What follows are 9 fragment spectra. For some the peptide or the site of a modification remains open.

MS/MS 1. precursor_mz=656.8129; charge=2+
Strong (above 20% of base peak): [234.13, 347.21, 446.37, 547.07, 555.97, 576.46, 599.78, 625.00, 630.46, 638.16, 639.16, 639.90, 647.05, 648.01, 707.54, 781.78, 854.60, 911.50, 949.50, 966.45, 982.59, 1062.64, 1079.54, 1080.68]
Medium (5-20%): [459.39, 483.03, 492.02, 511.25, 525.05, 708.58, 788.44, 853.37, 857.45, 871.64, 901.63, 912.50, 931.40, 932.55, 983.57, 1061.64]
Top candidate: N[+0.9840]SQQM[+15.9949]NFVISK, 50%; NSQ[+0.9840]QM[+15.9949]NFVISK, 30%; NSQQ[+0.9840]M[+15.9949]NFVISK, 20%
Annotation (top candidate): 234.13: y2 | 347.21: y3 | 446.37: y4 | 459.39: b4 | 483.03: y8-H2O^2+ | 492.02: y8^2+ | 555.97: y9^2+ | 576.46: y5-NH3 | 599.78: y10^2+ | 648.01: parent-H2O^2+ | 707.54: y6 | 854.60: y7 | 949.50: b8-NH3 | 966.45: b8 | 982.59: y8 | 983.57: y8 isotope | 1061.64: b9-H2O | 1062.64: b9-NH3 | 1079.54: b9 | 1080.68: b9 isotope

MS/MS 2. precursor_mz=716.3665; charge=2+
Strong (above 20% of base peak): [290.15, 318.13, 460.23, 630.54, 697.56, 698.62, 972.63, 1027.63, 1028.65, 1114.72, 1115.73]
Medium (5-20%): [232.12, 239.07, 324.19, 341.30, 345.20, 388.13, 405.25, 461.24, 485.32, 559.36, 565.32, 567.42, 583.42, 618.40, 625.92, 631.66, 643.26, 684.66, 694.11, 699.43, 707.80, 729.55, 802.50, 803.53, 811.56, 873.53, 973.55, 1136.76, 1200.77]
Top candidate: [+57.0215]-M[+15.9949]ISPSNVAVDIGR, 70%
Annotation: 232.12: y2 | 290.15: a2 | 318.13: b2 | 345.20: y3 | 405.25: b3 | 460.23: y4 | 461.24: y4 isotope | 485.32: b4-NH3 | 559.36: y5 | 630.54: y6 | 631.66: y6 isotope | 729.55: y7 | 802.50: b7 | 803.53: b7 isotope | 873.53: b8 | 972.63: b9 | 973.55: b9 isotope | 1027.63: y10 | 1028.65: y10 isotope | 1114.72: y11 | 1115.73: y11 isotope | 1200.77: b11

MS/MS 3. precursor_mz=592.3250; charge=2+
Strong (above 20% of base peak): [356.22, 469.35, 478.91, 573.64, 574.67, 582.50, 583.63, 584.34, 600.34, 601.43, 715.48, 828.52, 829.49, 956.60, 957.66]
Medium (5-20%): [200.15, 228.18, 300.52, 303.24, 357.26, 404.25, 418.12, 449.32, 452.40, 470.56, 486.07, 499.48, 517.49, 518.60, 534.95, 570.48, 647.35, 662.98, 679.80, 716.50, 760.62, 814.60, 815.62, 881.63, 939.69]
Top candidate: [+57.0215]-IGPSGIPSDKR, 50%
Annotation: 200.15: a2 | 228.18: b2 | 303.24: y2 | 469.35: b5 | 478.91: y9^2+ | 582.50: b6 | 583.63: parent-H2O^2+ | 715.48: y6 | 716.50: y6 isotope | 881.63: b9 | 939.69: y9-NH3 | 956.60: y9 | 957.66: y9 isotope

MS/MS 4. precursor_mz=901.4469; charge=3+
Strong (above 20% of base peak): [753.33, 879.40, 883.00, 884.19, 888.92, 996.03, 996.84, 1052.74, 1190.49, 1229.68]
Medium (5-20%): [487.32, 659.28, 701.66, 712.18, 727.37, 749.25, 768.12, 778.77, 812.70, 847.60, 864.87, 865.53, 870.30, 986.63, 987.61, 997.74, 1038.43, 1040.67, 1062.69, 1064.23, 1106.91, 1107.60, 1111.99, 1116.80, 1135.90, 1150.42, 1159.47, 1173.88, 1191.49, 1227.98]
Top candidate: YC[+57.0215]M[+15.9949]QLSQIQGLIGSVEEQLAQLR with a sodium ion in place of a proton (+21.982 Da); the site is not settled, 40%
Annotation: 487.32: y4 | 712.18: b5 | 768.12: y14^2+ | 879.40: y7 | 888.92: y16^2+ | 996.03: y18^2+ | 1052.74: y19^2+ | 1107.60: y9 | 1116.80: y20^2+ | 1150.42: b9-H2O | 1190.49: y21^2+

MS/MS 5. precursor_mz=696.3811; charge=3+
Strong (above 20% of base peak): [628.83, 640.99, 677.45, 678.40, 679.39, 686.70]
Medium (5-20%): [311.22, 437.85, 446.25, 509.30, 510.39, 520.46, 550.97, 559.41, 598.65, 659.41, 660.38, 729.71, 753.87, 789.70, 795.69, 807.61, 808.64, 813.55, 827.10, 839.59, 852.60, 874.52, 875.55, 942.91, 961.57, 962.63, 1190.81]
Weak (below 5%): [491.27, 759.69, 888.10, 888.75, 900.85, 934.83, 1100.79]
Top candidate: ESAPPVILPPVIPSEN[+0.9840]GLEK, 75%
Annotation: 437.85: y8^2+ | 446.25: y4 | 550.97: b11^2+ | 598.65: b12-H2O^2+ | 640.99: y12^2+ | 753.87: y14^2+ | 807.61: b8 | 808.64: b8 isotope | 874.52: y8 | 875.55: y8 isotope | 900.85: y17^2+ | 1100.79: b11

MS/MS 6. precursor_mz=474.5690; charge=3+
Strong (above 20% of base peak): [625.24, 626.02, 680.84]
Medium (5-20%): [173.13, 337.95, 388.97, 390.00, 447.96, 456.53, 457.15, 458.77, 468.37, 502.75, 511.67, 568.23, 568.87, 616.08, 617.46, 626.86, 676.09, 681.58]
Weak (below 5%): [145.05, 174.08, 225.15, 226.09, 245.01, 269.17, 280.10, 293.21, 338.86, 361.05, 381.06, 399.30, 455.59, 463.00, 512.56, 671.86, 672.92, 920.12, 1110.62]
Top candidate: ATNLEM[+15.9949]EN[+0.9840]NLKK, 70%; ATNLEM[+15.9949]ENN[+0.9840]LKK, 20%
Annotation (top candidate): 145.05: a2 | 173.13: b2 | 269.17: b3-H2O | 502.75: y8-H2O^2+ | 511.67: y8^2+ | 568.23: y9^2+ | 617.46: y5 | 625.24: y10^2+ | 676.09: y11^2+

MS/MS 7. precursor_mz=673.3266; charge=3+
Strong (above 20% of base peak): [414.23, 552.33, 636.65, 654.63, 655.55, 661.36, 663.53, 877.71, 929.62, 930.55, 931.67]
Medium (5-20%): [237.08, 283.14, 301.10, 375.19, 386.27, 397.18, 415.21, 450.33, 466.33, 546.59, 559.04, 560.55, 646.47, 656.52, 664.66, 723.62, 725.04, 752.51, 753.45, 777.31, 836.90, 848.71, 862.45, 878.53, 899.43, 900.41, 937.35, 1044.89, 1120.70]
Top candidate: TYDFIHAN[+0.9840]GVFSLYQNK, 65%
Annotation: 237.08: a2 | 450.33: y7^2+ | 552.33: y4 | 560.55: b10^2+ | 725.04: b13-H2O^2+ | 752.51: y6 | 777.31: b6 | 877.71: y15^2+ | 899.43: y7 | 900.41: y7 isotope

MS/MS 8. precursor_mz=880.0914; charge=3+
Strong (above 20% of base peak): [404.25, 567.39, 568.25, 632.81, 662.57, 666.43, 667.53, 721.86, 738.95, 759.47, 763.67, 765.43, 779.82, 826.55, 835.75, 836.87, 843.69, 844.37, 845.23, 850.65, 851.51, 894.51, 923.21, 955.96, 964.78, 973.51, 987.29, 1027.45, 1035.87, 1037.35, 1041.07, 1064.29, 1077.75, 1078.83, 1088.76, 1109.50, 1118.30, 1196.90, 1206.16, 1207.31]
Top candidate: VQAGTTHGVLLFNSN[+0.9840]GM[+15.9949]DIVYGGDR, 70%; VQAGTTHGVLLFN[+0.9840]SNGM[+15.9949]DIVYGGDR, 10%
Annotation (top candidate): 404.25: y4 | 567.39: y5 | 666.43: y6 | 667.53: y6 isotope | 851.51: b9 | 894.51: y8 | 987.29: b19^2+ | 1041.07: y19^2+ | 1077.75: b11 | 1118.30: b21^2+ | 1206.16: y23^2+

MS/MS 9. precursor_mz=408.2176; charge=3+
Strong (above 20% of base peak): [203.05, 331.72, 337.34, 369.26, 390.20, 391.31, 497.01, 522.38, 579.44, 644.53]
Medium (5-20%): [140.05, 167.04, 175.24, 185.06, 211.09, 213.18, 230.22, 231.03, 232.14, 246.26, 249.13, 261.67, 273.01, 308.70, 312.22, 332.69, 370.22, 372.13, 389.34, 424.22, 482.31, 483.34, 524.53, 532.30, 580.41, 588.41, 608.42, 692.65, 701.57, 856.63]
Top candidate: TEHYLPIH[+57.0215]R, 45%; TEH[+57.0215]YLPIHR, 20%
Annotation (top candidate): 175.24: y1 | 213.18: b2-H2O | 369.26: y2 | 482.31: y3 | 497.01: y7^2+ | 579.44: y4 | 580.41: y4 isotope | 644.53: b5 | 692.65: y5

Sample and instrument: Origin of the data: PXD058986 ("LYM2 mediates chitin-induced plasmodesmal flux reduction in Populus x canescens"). Material from Populus tremula x Populus alba was analysed. Leaf extract chitin magnetic-bead pull-down, SDS-PAGE, excised gel region in-gel trypsin digest, C18 stage tip; nanoLC on Acclaim PepMap RSLC, Orbitrap Velos Pro, data-dependent top15 CID in ion trap (MaxQuant peak lists). Protease used: trypsin. The spectra were recorded on LTQ Orbitrap Velos. Fragment tolerance: 0.5 m/z.